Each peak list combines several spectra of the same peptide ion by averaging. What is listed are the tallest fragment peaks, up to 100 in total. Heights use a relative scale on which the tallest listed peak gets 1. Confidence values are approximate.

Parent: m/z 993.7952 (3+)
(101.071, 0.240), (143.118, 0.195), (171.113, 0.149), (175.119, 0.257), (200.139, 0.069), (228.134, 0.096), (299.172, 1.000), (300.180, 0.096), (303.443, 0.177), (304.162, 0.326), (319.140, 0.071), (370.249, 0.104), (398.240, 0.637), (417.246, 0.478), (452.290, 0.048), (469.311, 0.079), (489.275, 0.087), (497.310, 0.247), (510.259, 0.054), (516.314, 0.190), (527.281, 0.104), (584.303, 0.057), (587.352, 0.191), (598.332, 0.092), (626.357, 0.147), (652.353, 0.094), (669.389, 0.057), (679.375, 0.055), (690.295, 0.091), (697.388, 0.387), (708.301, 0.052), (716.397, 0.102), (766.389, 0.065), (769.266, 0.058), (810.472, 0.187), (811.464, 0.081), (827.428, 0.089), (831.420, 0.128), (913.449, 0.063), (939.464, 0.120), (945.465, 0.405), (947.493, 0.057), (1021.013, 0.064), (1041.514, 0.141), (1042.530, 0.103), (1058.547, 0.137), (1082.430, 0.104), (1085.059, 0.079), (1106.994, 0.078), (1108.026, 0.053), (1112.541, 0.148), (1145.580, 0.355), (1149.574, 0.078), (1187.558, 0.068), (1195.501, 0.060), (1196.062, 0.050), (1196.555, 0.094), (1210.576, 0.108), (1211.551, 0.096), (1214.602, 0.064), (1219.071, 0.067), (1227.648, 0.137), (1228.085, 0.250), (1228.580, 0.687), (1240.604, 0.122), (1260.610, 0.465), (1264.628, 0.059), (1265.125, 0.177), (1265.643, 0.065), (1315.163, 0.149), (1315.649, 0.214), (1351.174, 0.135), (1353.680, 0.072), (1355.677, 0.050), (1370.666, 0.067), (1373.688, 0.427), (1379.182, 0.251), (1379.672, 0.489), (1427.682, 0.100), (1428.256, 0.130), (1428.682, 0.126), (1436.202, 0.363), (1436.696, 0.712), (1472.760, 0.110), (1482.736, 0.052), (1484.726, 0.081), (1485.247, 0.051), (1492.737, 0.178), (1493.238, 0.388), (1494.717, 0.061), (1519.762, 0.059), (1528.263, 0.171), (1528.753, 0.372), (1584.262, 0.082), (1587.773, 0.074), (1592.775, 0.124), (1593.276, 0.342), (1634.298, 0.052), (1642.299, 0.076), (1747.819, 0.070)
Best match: EAEAKELAGWM[Oxidation]C[Carbamidomethyl]DVLDSINDEAVIER (probable) / EAEAKELAGW[Oxidation]MC[Carbamidomethyl]DVLDSINDEAVIER (unlikely)
Positional isomers that this scan does not fully resolve.
Monoisotopic mass: 2978.3638 Da
Protein match: Serine hydroxymethyltransferase (glyA, P0A825)
Position in protein: 376-401
Protein's organism: Escherichia coli
Fragment assignments for the leading candidate: 417.246 is y_3, 1260.610 is y_11, 1373.688 is y_12, 945.465 is y_8, 1145.580 is y_10, 304.162 is y_2, 175.119 is y_1, 587.352 is y_5, 516.314 is y_4, 1041.514 is y_9-NH3, 1058.547 is y_9, 831.420 is y_7, 1472.760 is y_13, 1042.530 is y_9-NH3 isotope, 716.397 is y_6, 1747.819 is y_15, 1355.677 is y_12-H2O

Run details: Sample species: Escherichia coli. The technique used to fragment the peptides was HCD.